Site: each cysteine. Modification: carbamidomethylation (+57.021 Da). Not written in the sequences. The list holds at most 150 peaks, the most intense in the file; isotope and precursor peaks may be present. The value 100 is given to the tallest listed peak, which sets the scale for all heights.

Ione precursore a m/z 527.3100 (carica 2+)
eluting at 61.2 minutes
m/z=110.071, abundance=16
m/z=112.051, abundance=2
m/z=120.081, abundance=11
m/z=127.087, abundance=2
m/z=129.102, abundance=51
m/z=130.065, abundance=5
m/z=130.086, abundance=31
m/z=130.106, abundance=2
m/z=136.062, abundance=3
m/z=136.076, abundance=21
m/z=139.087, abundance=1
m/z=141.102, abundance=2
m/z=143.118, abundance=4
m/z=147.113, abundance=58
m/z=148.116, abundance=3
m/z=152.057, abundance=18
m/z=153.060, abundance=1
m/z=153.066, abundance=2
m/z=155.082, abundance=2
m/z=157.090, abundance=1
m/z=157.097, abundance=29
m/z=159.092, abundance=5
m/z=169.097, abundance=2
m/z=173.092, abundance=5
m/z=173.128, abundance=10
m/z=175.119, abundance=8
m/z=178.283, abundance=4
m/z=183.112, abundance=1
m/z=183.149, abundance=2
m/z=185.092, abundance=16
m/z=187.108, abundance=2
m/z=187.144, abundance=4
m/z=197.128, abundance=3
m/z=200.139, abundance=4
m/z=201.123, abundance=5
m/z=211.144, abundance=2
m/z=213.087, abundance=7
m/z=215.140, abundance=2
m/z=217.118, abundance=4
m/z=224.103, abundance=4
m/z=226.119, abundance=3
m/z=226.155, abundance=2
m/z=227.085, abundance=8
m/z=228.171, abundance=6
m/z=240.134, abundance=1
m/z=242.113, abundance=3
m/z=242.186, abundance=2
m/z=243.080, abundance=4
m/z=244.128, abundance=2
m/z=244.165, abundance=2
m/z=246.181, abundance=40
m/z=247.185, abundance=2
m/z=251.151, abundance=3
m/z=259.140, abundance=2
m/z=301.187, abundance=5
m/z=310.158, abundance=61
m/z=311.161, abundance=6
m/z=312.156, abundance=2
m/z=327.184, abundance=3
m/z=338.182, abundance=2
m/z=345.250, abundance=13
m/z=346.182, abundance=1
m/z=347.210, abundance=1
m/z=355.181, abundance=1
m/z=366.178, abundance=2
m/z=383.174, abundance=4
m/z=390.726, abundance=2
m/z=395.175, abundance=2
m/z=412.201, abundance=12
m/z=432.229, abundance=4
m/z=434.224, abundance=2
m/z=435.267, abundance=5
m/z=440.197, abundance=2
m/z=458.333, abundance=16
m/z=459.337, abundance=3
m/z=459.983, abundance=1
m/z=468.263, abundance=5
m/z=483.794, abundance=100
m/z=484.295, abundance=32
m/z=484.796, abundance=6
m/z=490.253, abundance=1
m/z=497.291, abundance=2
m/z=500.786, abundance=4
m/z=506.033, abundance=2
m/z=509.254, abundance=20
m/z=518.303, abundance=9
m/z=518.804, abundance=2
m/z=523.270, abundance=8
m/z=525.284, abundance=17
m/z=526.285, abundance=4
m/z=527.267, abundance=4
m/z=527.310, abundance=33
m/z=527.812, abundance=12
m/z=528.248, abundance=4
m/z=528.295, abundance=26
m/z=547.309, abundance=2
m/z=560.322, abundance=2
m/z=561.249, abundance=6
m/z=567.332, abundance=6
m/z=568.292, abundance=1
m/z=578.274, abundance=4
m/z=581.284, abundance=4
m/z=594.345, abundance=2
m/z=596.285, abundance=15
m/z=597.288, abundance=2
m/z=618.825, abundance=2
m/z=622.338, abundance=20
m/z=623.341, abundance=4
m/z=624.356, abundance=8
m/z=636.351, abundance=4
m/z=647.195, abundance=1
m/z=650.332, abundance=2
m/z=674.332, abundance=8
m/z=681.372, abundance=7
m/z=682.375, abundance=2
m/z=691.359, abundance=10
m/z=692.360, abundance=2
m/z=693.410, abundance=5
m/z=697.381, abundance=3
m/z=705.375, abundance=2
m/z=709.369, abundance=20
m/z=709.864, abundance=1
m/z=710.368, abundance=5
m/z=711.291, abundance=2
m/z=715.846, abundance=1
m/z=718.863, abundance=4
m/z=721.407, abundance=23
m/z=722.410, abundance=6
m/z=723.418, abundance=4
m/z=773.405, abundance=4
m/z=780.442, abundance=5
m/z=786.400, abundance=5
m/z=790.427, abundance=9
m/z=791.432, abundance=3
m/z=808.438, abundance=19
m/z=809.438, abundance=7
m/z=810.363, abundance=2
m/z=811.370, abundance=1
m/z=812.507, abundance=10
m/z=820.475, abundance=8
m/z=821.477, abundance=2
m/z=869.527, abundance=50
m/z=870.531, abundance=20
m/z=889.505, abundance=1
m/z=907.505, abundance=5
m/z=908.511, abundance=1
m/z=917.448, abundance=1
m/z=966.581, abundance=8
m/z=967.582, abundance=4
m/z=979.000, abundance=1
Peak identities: y1 at 147.11, y2 at 246.18, y3 at 345.25, y4 at 458.33, y5 at 812.51, y6 at 869.53, y6^2 at 435.27, y7 at 966.58, y7^2 at 483.79, b2 at 185.09, b3 at 242.11, b4 at 596.29, b5 at 709.37, b6 at 808.44, b7 at 907.51, y1-H2O at 129.10, y1-NH3 at 130.09, y2-H2O at 228.17, b3-H2O at 224.10, b4-H2O at 578.27, b5-H2O at 691.36, b5-H2O^2 at 346.18, b6-H2O at 790.43, a2 at 157.10, a4 at 568.29, a5 at 681.37, a6 at 780.44, parent-H2O^2 at 518.30, parent^2 at 527.31, int(PG-CO) at 127.09, int(PG) at 155.08, int(GK(bio)) at 412.20, int(K(bio)L) at 468.26, int(PGK(bio)) at 509.25, int(GK(bio)L) at 525.28, int(K(bio)LV) at 567.33, int(PGK(bio)L) at 622.34, int(GK(bio)LV) at 624.36, int(PGK(bio)LV) at 721.41, int(PGK(bio)LVV) at 820.48, y1-H2O iso1 at 130.11, y1 iso1 at 148.12, y2 iso1 at 247.19, y4 iso1 at 459.34, y7^2 iso1 at 484.30, y7^2 iso2 at 484.80, parent-H2O^2 iso1 at 518.80, int(GK(bio)L) iso1 at 526.29, parent^2 iso1 at 527.81, b4 iso1 at 597.29, int(PGK(bio)L) iso1 at 623.34, a5 iso1 at 682.38, b5-H2O iso1 at 692.36, b5 iso1 at 710.37, int(PGK(bio)LV) iso1 at 722.41, int(PGK(bio)LV) iso2 at 723.42, b6-H2O iso1 at 791.43, b6 iso1 at 809.44, int(PGK(bio)LVV) iso1 at 821.48, y6 iso1 at 870.53, b7 iso1 at 908.51, y7 iso1 at 967.58
Call: SPGK(bio)LVVK, probability 90%
PTMs: biotinylation on K4
Precursor mass error: +0.2 ppm
Matched intensity: 67%
Backbone bonds with an ion: 7 of 7
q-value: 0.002
Protein: Methyl-CpG-binding protein 2 (Mecp2, Q9Z2D6)
Location: 216-223

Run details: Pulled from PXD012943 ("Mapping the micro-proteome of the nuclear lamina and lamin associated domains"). Material from Mus musculus was analysed. The protein sample was treated with trypsin for digestion. MS/MS on LTQ Orbitrap, fragmentation by HCD.